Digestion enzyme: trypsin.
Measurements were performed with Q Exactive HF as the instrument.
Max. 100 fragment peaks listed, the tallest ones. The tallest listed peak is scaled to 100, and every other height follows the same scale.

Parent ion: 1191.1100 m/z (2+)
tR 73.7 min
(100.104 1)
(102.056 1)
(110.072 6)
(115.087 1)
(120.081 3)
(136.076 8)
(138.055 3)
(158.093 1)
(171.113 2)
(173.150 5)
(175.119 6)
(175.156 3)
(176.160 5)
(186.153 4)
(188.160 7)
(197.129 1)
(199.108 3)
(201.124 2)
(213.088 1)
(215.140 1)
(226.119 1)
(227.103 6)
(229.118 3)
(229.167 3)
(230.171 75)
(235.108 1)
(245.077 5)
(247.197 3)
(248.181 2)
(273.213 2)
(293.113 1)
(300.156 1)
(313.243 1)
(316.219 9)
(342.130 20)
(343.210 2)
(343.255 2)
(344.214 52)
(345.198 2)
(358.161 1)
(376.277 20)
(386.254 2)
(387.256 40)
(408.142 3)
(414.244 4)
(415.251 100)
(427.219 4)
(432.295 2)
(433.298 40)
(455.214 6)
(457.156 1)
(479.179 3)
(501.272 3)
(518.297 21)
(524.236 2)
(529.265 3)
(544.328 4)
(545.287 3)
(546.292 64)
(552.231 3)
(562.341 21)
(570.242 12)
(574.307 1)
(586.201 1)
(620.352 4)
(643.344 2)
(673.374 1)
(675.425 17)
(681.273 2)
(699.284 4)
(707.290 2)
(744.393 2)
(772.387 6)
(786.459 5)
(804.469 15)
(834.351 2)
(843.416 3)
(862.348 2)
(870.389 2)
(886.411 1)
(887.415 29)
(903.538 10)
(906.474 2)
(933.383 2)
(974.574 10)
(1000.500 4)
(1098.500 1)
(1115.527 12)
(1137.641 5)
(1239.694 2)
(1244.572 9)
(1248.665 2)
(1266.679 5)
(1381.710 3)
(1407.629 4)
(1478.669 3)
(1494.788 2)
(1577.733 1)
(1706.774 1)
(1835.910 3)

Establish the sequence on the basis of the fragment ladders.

Precursor at m/z 1191.1100 and 2+, hence neutral mass 2380.205 Da.

Reading the y ions from the C-terminus, with water plus a proton (19.018) as the start:
y1 376.277: +357.259 = K(+229.16)
y2 433.298: +57.021 = G
y3 562.341: +129.043 = E
y4 675.425: +113.084 = L/I
y5 804.469: +129.044 = E
y6 903.538: +99.069 = V
y7 974.574: +71.036 = A
y8 1137.641: +163.067 = Y
y9 1266.679: +129.038 = E
y10 1381.710: +115.031 = D
y11 1494.788: +113.078 = L/I
y? 1835.910: +341.122 = a gap, not read here
The gap from the last y ion to the whole peptide (MH+) is 545.30, which corresponds to a mass that would fit C(+57.02) + R, after taking off the terminal +229.16

In the b series, reading runs from the N-terminus and begins at a proton (1.007):
b1 344.214: +343.207 = N with the terminal +229.16
b2 415.251: +71.037 = A
b3 546.292: +131.041 = M
b4 643.344: +97.052 = P
b5 772.387: +129.043 = E
b6 887.415: +115.028 = D
b7 1000.500: +113.085 = L/I
b8 1115.527: +115.027 = D
b9 1244.572: +129.045 = E
b10 1407.629: +163.057 = Y
b11 1478.669: +71.040 = A
b12 1577.733: +99.064 = V
b13 1706.774: +129.041 = E

With a calculated mass of 2380.187 Da, (tmt)-NAMPEDIDEYAVEIEGK(tmt) is the matched peptide. The ladders do not distinguish L from I.

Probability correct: 0.99
Peak identities: E immonium 102.056, Y immonium 136.076, internal-AV 171.113, internal-PE-CO 199.108, internal-DI-CO 201.124, internal-PE 227.103, internal-DI 229.118, intact tag 230.171, internal-YA 235.108, internal-ED 245.077, internal-EY 293.113, internal-AVE 300.156, a1 316.219, internal-PED 342.130, b1 344.214, internal-EDI 358.161, y1 376.277, a2 387.256, internal-DEY 408.142, b2 415.251, y2 433.298, internal-PEDI 455.214, internal-DEYA 479.179, a3 518.297, b3-NH3 529.265, y3-H2O 544.328, b3 546.292, y3 562.341, internal-PEDID 570.242, b4 643.344, y4 675.425, internal-PEDIDE 699.284, a5 744.393, b5 772.387, y5-H2O 786.459, y5 804.469, b6-NH3 870.389, b6 887.415, y6 903.538, y7 974.574, b7 1000.500, b8-NH3 1098.500, b8 1115.527, y8 1137.641, b9 1244.572, y9-H2O 1248.665, y9 1266.679, y10 1381.710, b10 1407.629, b11 1478.669, y11 1494.788, b12 1577.733, b13 1706.774, y14 1835.910